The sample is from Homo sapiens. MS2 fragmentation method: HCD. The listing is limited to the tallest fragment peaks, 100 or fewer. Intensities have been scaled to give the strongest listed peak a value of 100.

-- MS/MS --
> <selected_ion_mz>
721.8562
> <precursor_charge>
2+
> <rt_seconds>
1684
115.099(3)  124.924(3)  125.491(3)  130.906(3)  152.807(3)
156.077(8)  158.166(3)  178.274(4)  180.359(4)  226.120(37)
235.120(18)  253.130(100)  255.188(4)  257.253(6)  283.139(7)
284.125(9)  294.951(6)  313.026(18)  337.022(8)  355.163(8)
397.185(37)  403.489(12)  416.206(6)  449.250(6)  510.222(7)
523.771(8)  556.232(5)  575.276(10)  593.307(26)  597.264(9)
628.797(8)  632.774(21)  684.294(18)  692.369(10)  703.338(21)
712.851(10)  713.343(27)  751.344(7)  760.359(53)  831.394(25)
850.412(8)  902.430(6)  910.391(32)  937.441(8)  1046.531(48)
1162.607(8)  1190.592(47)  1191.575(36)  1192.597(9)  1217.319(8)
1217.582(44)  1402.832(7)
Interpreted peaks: [(156.077, "y1+"), (226.120, "b2+"), (235.120, "y2-H2O+"), (253.130, "y2+"), (283.139, "b3+"), (355.163, "internal PQE"), (397.185, "b4+"), (449.250, "y4+"), (523.771, "y10++"), (593.307, "y6+"), (692.369, "y7+"), (712.851, "p-H2O++"), (713.343, "p-NH3++"), (751.344, "b7+"), (850.412, "b8+"), (937.441, "b9+"), (1046.531, "y10+"), (1190.592, "b12+"), (1217.582, "y12+")]
Sequence: PQGNPQEVSGPVPH, confident
Mods: none
Molecular formula: C62H95N19O21
Calculated mass: 1441.6950 Da
Mass error: +2.0 ppm
Intensity explained: 55%
From protein: PiggyBac transposable element-derived protein 1 (PGBD1, Q96JS3)
Position in protein: 176-189
Precursor neutral mass: 1441.698 Da
Order not fixed by the main ion series: P1-Q2, P5-E7, P11-V12